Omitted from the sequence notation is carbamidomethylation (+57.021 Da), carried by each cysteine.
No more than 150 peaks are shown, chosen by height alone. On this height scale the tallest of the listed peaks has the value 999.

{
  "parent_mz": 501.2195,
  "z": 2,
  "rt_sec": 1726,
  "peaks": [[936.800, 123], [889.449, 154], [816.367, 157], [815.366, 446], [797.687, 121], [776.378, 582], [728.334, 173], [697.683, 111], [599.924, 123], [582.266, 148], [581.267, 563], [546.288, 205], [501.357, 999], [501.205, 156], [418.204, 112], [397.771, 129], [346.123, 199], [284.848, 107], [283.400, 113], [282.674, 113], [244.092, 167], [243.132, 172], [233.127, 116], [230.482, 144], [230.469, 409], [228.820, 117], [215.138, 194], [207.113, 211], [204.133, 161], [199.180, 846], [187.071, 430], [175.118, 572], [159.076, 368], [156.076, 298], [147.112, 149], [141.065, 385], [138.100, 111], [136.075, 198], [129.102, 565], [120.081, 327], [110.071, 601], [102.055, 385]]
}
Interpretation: GESFYQDR
Certainty: confident
Chemical formula: C43H60N12O16 | From protein: Arginine--tRNA ligase, cytoplasmic (RARS1, P54136) | Taxon: Homo sapiens | Observed mass: 1000.424 Da
Identified fragments: {"102.055": "Imm-E", "120.081": "Imm-F", "136.075": "Imm-Y", "159.076": "a2", "175.118": "y1", "187.071": "b2", "418.204": "y3", "581.267": "y4", "582.266": "y4+i", "728.334": "y5", "815.366": "y6", "816.367": "y6+i"}

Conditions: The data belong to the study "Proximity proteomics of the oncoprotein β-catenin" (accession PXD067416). Origin (species): Homo sapiens. Conditions of this sample: strain: HEK293T; material: cells, streptavidin pull-down of biotinylated proteins; treatment: biotin; dose: 500 µM biotin; time: 3 h biotin labelling; medium: DMEM with 10% fetal bovine serum. The peptides come from proteins digested with trypsin. Tandem mass spectra were obtained on LTQ Orbitrap Velos by means of HCD fragmentation.